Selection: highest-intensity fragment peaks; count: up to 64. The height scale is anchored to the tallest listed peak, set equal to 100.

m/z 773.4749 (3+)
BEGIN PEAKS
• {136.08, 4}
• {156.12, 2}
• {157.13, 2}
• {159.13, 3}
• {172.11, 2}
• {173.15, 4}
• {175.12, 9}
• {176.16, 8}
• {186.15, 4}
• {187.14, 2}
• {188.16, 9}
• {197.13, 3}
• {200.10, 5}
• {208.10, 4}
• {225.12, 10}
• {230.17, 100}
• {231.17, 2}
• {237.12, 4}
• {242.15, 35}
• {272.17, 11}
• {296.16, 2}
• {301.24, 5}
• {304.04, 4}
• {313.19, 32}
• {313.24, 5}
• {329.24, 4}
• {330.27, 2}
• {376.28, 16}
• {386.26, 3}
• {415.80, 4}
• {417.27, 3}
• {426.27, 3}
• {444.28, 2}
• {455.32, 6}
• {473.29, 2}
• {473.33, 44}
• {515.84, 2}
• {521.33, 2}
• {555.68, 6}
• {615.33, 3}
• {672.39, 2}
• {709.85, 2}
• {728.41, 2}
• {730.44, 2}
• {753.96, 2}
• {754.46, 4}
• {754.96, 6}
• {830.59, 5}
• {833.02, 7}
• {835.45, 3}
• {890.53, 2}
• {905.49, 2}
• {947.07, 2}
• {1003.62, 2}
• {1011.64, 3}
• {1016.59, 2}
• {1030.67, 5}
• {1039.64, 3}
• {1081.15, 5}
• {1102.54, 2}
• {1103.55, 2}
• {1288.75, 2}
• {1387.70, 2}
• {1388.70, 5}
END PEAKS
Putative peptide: IQALLDK[TMT6plex]YNAEK[TMT6plex]PK[TMT6plex] (confidence 0.99)
Precursor error: +2.2 ppm
Cleavages seen: 10 of 13
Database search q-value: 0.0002
Protein's organism: Mus musculus
Neutral mass: 2317.403 Da
Residues the ladder does not order: I1-Q2, Y8-N9, A10-E11
Peaks accounted for:
* 136.08 = imm. Y
* 172.11 = internal QA-CO
* 200.10 = internal QA
* 225.12 = b2-NH3
* 230.17 = whole tag
* 242.15 = b2
* 296.16 = b3-NH3
* 313.19 = b3
* 376.28 = y1
* 415.80 = y3++
* 426.27 = b4
* 455.32 = y2-H2O
* 473.29 = internal DK[TMT6plex]
* 473.33 = y2
* 515.84 = y5++
* 521.33 = internal K[TMT6plex]Y
* 672.39 = internal NAEK[TMT6plex]
* 830.59 = y3
* 833.02 = y8++
* 890.53 = y9++
* 947.07 = y10++
* 1003.62 = y11++
* 1011.64 = b7
* 1030.67 = y5
* 1288.75 = b9

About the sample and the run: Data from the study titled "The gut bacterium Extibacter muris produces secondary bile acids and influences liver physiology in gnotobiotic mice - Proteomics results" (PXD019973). organism=Mus musculus. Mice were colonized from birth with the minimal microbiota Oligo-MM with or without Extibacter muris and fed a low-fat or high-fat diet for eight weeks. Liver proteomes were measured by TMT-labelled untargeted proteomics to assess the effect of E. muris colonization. The sample: material: liver. The protein sample was treated with trypsin for digestion. What were the spectra measured on? Q Exactive HF.